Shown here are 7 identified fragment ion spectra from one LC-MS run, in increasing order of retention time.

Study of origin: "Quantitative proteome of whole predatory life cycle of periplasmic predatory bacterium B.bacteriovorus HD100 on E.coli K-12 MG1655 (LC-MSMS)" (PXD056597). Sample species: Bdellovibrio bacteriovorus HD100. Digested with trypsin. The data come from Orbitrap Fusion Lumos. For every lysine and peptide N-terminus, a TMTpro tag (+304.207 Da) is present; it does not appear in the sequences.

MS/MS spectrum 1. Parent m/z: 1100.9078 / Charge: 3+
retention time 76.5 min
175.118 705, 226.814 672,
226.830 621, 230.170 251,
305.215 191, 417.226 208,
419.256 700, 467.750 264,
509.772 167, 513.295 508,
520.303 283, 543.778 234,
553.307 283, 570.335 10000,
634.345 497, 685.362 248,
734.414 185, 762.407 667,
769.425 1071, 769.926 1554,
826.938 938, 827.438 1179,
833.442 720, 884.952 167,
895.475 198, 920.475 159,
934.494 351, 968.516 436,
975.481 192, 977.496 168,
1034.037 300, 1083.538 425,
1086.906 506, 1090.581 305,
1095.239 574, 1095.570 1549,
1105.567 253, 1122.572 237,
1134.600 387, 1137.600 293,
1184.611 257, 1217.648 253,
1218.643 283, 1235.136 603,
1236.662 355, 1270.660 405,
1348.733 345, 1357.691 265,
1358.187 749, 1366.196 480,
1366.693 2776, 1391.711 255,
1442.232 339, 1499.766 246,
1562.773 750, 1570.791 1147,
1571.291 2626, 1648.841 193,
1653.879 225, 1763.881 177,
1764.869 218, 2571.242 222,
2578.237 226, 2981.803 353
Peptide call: NTNQATTSILNADDNAVVELARDPAVQR (confident)
PTMs: only the fixed ones
Intensity explained: 62%
Backbone bonds with an ion: 15 of 27
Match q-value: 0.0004
Order not shown by the fragments: T7-S8, N11-D13, N15-E19, L20-R22, P24-V26
Marked peaks:
175.118 705 = y1, 226.814 672 = ?,
226.830 621 = ?, 230.170 251 = ?,
305.215 191 = intact tag, 417.226 208 = ?,
419.256 700 = b1, 467.750 264 = ?,
509.772 167 = ?, 513.295 508 = y9^2+,
520.303 283 = b2, 543.778 234 = ?,
553.307 283 = y5-NH3, 570.335 10000 = y5,
634.345 497 = b3, 685.362 248 = y6,
734.414 185 = a4, 762.407 667 = b4,
769.425 1071 = y14^2+, 769.926 1554 = y14^2+ isotope,
826.938 938 = y15^2+, 827.438 1179 = y15^2+ isotope,
833.442 720 = b5, 884.952 167 = ?,
895.475 198 = y8-NH3, 920.475 159 = ?,
934.494 351 = b6, 968.516 436 = ?,
975.481 192 = ?, 977.496 168 = ?,
1034.037 300 = ?, 1083.538 425 = ?,
1086.906 506 = ?, 1090.581 305 = ?,
1095.239 574 = prec-NH3^3+, 1095.570 1549 = prec-NH3^3+ isotope,
1105.567 253 = ?, 1122.572 237 = b8,
1134.600 387 = ?, 1137.600 293 = y10-NH3,
1184.611 257 = ?, 1217.648 253 = b9-H2O,
1218.643 283 = b9-H2O isotope, 1235.136 603 = ?,
1236.662 355 = y11-NH3, 1270.660 405 = ?,
1348.733 345 = b10, 1357.691 265 = b23-NH3^2+,
1358.187 749 = b23-NH3^2+ isotope, 1366.196 480 = b23^2+,
1366.693 2776 = ?, 1391.711 255 = ?,
1442.232 339 = ?, 1499.766 246 = b26^2+,
1562.773 750 = ?, 1570.791 1147 = ?,
1571.291 2626 = ?, 1648.841 193 = b13,
1653.879 225 = ?, 1763.881 177 = b14,
1764.869 218 = b14 isotope, 2571.242 222 = ?,
2578.237 226 = ?, 2981.803 353 = ?

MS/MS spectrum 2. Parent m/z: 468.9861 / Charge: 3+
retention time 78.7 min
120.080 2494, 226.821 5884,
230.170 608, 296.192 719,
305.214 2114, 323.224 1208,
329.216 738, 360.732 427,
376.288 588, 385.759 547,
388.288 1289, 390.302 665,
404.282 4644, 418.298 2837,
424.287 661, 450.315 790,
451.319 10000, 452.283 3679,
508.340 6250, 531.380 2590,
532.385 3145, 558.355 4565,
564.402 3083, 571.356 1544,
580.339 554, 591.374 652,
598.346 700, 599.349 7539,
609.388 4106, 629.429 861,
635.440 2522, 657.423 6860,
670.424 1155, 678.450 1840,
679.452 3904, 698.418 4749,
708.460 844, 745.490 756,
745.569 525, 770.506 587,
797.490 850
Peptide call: VPGVLALK (confident)
PTMs: only the fixed ones
Intensity explained: 36%
Backbone bonds with an ion: 6 of 7
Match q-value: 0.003
Order not shown by the fragments: P2-G3
Marked peaks:
120.080 2494 = ?, 226.821 5884 = ?,
230.170 608 = ?, 296.192 719 = ?,
305.214 2114 = intact tag, 323.224 1208 = ?,
329.216 738 = ?, 360.732 427 = ?,
376.288 588 = a1, 385.759 547 = ?,
388.288 1289 = ?, 390.302 665 = ?,
404.282 4644 = b1, 418.298 2837 = ?,
424.287 661 = ?, 450.315 790 = ?,
451.319 10000 = y1, 452.283 3679 = ?,
508.340 6250 = ?, 531.380 2590 = ?,
532.385 3145 = ?, 558.355 4565 = b3,
564.402 3083 = y2, 571.356 1544 = ?,
580.339 554 = ?, 591.374 652 = ?,
598.346 700 = ?, 599.349 7539 = ?,
609.388 4106 = ?, 629.429 861 = a4,
635.440 2522 = y3, 657.423 6860 = b4,
670.424 1155 = ?, 678.450 1840 = ?,
679.452 3904 = ?, 698.418 4749 = ?,
708.460 844 = ?, 745.490 756 = ?,
745.569 525 = ?, 770.506 587 = b5,
797.490 850 = ?

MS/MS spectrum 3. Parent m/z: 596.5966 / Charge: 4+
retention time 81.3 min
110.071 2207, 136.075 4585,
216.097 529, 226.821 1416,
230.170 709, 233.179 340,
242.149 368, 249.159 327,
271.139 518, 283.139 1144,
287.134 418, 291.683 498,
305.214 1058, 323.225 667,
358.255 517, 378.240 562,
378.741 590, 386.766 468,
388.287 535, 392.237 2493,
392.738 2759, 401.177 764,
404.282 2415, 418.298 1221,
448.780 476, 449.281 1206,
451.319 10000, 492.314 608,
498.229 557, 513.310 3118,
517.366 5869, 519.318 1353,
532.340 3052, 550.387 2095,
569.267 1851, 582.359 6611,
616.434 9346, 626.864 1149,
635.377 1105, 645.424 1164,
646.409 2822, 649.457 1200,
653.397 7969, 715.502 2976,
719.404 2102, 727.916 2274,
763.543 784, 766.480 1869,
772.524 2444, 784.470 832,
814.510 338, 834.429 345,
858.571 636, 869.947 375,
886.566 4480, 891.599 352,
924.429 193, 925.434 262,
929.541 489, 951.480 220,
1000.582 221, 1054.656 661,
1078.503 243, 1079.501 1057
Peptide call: VLVVGNPANTNAYIAMK (confident)
PTMs: only the fixed ones
Intensity explained: 61%
Backbone bonds with an ion: 13 of 16
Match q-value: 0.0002
Order not shown by the fragments: P7-A8, N9-N11
Marked peaks:
110.071 2207 = ?, 136.075 4585 = imm Y,
216.097 529 = NT internal, 226.821 1416 = ?,
230.170 709 = ?, 233.179 340 = ?,
242.149 368 = ?, 249.159 327 = ?,
271.139 518 = VGN internal, 283.139 1144 = NPA internal,
287.134 418 = ANT internal, 291.683 498 = y2^2+,
305.214 1058 = intact tag, 323.225 667 = ?,
358.255 517 = ?, 378.240 562 = ?,
378.741 590 = ?, 386.766 468 = ?,
388.287 535 = ?, 392.237 2493 = ?,
392.738 2759 = ?, 401.177 764 = ANTN internal,
404.282 2415 = b1, 418.298 1221 = ?,
448.780 476 = ?, 449.281 1206 = ?,
451.319 10000 = y1, 492.314 608 = ?,
498.229 557 = PANTN internal, 513.310 3118 = ?,
517.366 5869 = b2, 519.318 1353 = ?,
532.340 3052 = ?, 550.387 2095 = ?,
569.267 1851 = PANTNA internal, 582.359 6611 = y2,
616.434 9346 = b3, 626.864 1149 = ?,
635.377 1105 = ?, 645.424 1164 = ?,
646.409 2822 = ?, 649.457 1200 = ?,
653.397 7969 = y3, 715.502 2976 = b4,
719.404 2102 = ?, 727.916 2274 = ?,
763.543 784 = ?, 766.480 1869 = y4,
772.524 2444 = b5, 784.470 832 = ?,
814.510 338 = ?, 834.429 345 = ?,
858.571 636 = a6, 869.947 375 = ?,
886.566 4480 = b6, 891.599 352 = ?,
924.429 193 = ?, 925.434 262 = ?,
929.541 489 = y5, 951.480 220 = ?,
1000.582 221 = y6, 1054.656 661 = b8,
1078.503 243 = ?, 1079.501 1057 = ?

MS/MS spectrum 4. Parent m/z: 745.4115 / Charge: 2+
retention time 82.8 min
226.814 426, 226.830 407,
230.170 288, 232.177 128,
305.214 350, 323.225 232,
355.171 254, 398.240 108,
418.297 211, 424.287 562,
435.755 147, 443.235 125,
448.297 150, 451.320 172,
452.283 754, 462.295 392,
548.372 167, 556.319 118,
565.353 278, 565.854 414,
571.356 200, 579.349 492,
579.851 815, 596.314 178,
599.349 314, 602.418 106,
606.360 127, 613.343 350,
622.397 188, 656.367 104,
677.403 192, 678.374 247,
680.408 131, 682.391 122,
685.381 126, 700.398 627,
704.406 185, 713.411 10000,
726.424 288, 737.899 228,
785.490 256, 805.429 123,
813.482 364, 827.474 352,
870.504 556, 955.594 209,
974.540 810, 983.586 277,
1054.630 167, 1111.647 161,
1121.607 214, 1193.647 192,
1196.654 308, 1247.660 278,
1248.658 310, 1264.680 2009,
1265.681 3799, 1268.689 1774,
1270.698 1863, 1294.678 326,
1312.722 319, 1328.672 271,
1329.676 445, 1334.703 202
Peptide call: FFTIGLAGGM(+15.99)R (fairly confident)
PTMs: oxidation on M10
Intensity explained: 47%
Backbone bonds with an ion: 8 of 10
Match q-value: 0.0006
Order not shown by the fragments: G9-R11
Marked peaks:
226.814 426 = ?, 226.830 407 = ?,
230.170 288 = ?, 232.177 128 = ?,
305.214 350 = intact tag, 323.225 232 = ?,
355.171 254 = ?, 398.240 108 = ?,
418.297 211 = ?, 424.287 562 = a1,
435.755 147 = ?, 443.235 125 = y5-CH4SO,
448.297 150 = ?, 451.320 172 = ?,
452.283 754 = b1, 462.295 392 = ?,
548.372 167 = ?, 556.319 118 = y6-CH4SO,
565.353 278 = ?, 565.854 414 = ?,
571.356 200 = a2, 579.349 492 = ?,
579.851 815 = ?, 596.314 178 = ?,
599.349 314 = b2, 602.418 106 = ?,
606.360 127 = ?, 613.343 350 = y7-CH4SO,
622.397 188 = ?, 656.367 104 = ?,
677.403 192 = ?, 678.374 247 = ?,
680.408 131 = ?, 682.391 122 = b3-H2O,
685.381 126 = ?, 700.398 627 = b3,
704.406 185 = ?, 713.411 10000 = prec-CH4SO^2+,
726.424 288 = y8-CH4SO, 737.899 228 = ?,
785.490 256 = a4, 805.429 123 = ?,
813.482 364 = b4, 827.474 352 = y9-CH4SO,
870.504 556 = b5, 955.594 209 = a6,
974.540 810 = y10-CH4SO, 983.586 277 = b6,
1054.630 167 = b7, 1111.647 161 = b8,
1121.607 214 = ?, 1193.647 192 = ?,
1196.654 308 = ?, 1247.660 278 = ?,
1248.658 310 = ?, 1264.680 2009 = ?,
1265.681 3799 = ?, 1268.689 1774 = ?,
1270.698 1863 = ?, 1294.678 326 = ?,
1312.722 319 = ?, 1328.672 271 = ?,
1329.676 445 = ?, 1334.703 202 = ?

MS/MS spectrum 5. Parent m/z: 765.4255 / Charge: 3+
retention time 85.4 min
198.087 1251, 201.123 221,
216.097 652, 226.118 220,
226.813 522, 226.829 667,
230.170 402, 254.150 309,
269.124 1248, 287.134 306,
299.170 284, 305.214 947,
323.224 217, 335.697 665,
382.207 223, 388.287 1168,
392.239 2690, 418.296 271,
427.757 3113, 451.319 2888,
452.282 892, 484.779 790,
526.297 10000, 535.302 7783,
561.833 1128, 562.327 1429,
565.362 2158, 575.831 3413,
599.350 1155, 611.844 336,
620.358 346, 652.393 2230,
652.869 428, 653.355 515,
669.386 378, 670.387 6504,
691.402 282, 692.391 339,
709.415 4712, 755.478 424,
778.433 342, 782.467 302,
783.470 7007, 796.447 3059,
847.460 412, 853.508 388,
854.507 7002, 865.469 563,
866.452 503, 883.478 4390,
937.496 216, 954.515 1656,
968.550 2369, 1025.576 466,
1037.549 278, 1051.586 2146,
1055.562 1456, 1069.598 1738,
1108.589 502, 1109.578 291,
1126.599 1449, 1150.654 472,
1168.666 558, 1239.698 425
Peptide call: FFALANTVATASSGSNK (confident)
PTMs: only the fixed ones
Intensity explained: 62%
Backbone bonds with an ion: 16 of 16
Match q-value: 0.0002
Order not shown by the fragments: none
Marked peaks:
198.087 1251 = NT-H2O internal, 201.123 221 = TV internal,
216.097 652 = NT internal, 226.118 220 = ?,
226.813 522 = ?, 226.829 667 = ?,
230.170 402 = ?, 254.150 309 = ?,
269.124 1248 = ANT-H2O internal, 287.134 306 = ANT internal,
299.170 284 = LAN internal, 305.214 947 = intact tag,
323.224 217 = ?, 335.697 665 = ?,
382.207 223 = ?, 388.287 1168 = ?,
392.239 2690 = ?, 418.296 271 = ?,
427.757 3113 = ?, 451.319 2888 = y1,
452.282 892 = b1, 484.779 790 = ?,
526.297 10000 = ?, 535.302 7783 = ?,
561.833 1128 = ?, 562.327 1429 = ?,
565.362 2158 = y2, 575.831 3413 = ?,
599.350 1155 = b2, 611.844 336 = ?,
620.358 346 = ?, 652.393 2230 = y3,
652.869 428 = ?, 653.355 515 = ?,
669.386 378 = ?, 670.387 6504 = b3,
691.402 282 = y4-H2O, 692.391 339 = y4-NH3,
709.415 4712 = y4, 755.478 424 = a4,
778.433 342 = y5-H2O, 782.467 302 = ?,
783.470 7007 = b4, 796.447 3059 = y5,
847.460 412 = ?, 853.508 388 = ?,
854.507 7002 = b5, 865.469 563 = y6-H2O,
866.452 503 = y6-NH3, 883.478 4390 = y6,
937.496 216 = y7-NH3, 954.515 1656 = y7,
968.550 2369 = b6, 1025.576 466 = ?,
1037.549 278 = y8-H2O, 1051.586 2146 = b7-H2O,
1055.562 1456 = y8, 1069.598 1738 = b7,
1108.589 502 = y9-H2O, 1109.578 291 = y9-NH3,
1126.599 1449 = y9, 1150.654 472 = b8-H2O,
1168.666 558 = b8, 1239.698 425 = b9

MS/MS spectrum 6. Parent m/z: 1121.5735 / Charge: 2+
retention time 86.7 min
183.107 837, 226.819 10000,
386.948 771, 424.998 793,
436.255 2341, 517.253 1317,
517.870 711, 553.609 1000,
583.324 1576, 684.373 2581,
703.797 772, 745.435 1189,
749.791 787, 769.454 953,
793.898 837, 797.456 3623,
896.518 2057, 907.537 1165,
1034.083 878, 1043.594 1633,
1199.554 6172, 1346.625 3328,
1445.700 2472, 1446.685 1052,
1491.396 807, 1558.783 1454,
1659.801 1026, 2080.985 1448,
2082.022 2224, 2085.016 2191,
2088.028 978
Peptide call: MFTLVFPGQGSQQPGMGR (fairly confident)
PTMs: only the fixed ones
Intensity explained: 48%
Backbone bonds with an ion: 7 of 17
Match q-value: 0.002
Order not shown by the fragments: P7-Q13, P14-R18
Marked peaks:
183.107 837 = ?, 226.819 10000 = ?,
386.948 771 = ?, 424.998 793 = ?,
436.255 2341 = b1, 517.253 1317 = y5,
517.870 711 = ?, 553.609 1000 = ?,
583.324 1576 = b2, 684.373 2581 = b3,
703.797 772 = ?, 745.435 1189 = ?,
749.791 787 = ?, 769.454 953 = ?,
793.898 837 = ?, 797.456 3623 = b4,
896.518 2057 = b5, 907.537 1165 = ?,
1034.083 878 = ?, 1043.594 1633 = b6,
1199.554 6172 = y12, 1346.625 3328 = y13,
1445.700 2472 = y14, 1446.685 1052 = ?,
1491.396 807 = ?, 1558.783 1454 = y15,
1659.801 1026 = ?, 2080.985 1448 = ?,
2082.022 2224 = ?, 2085.016 2191 = ?,
2088.028 978 = ?

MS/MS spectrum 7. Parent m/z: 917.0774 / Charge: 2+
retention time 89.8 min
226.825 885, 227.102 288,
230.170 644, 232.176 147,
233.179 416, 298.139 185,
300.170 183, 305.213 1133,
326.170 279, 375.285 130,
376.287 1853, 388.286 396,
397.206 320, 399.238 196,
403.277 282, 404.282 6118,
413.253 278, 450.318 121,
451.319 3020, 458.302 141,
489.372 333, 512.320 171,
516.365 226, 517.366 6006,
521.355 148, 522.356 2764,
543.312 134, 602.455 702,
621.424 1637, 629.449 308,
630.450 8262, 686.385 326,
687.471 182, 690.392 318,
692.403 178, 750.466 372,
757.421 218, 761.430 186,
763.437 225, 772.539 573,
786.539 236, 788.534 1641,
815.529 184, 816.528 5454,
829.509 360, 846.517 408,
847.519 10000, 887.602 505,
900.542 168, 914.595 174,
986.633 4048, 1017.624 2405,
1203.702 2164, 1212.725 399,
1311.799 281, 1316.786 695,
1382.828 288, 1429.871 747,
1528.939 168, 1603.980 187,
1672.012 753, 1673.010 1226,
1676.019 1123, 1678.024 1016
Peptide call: VLLWVAPEVAK (confident)
PTMs: only the fixed ones
Intensity explained: 84%
Backbone bonds with an ion: 9 of 10
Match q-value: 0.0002
Order not shown by the fragments: V5-A6
Marked peaks:
226.825 885 = ?, 227.102 288 = PE internal,
230.170 644 = ?, 232.176 147 = ?,
233.179 416 = ?, 298.139 185 = APE internal,
300.170 183 = LW internal, 305.213 1133 = intact tag,
326.170 279 = PEV internal, 375.285 130 = ?,
376.287 1853 = a1, 388.286 396 = ?,
397.206 320 = VAPE internal, 399.238 196 = LWV internal,
403.277 282 = ?, 404.282 6118 = b1,
413.253 278 = LLW internal, 450.318 121 = ?,
451.319 3020 = y1, 458.302 141 = ?,
489.372 333 = a2, 512.320 171 = LLWV internal,
516.365 226 = ?, 517.366 6006 = b2,
521.355 148 = ?, 522.356 2764 = y2,
543.312 134 = ?, 602.455 702 = a3,
621.424 1637 = y3, 629.449 308 = ?,
630.450 8262 = b3, 686.385 326 = ?,
687.471 182 = ?, 690.392 318 = ?,
692.403 178 = ?, 750.466 372 = y4,
757.421 218 = ?, 761.430 186 = ?,
763.437 225 = ?, 772.539 573 = ?,
786.539 236 = ?, 788.534 1641 = a4,
815.529 184 = ?, 816.528 5454 = b4,
829.509 360 = y5-H2O, 846.517 408 = ?,
847.519 10000 = y5, 887.602 505 = ?,
900.542 168 = y6-H2O, 914.595 174 = ?,
986.633 4048 = b6, 1017.624 2405 = y7,
1203.702 2164 = y8, 1212.725 399 = b8,
1311.799 281 = b9, 1316.786 695 = y9,
1382.828 288 = b10, 1429.871 747 = y10,
1528.939 168 = ?, 1603.980 187 = ?,
1672.012 753 = ?, 1673.010 1226 = ?,
1676.019 1123 = ?, 1678.024 1016 = ?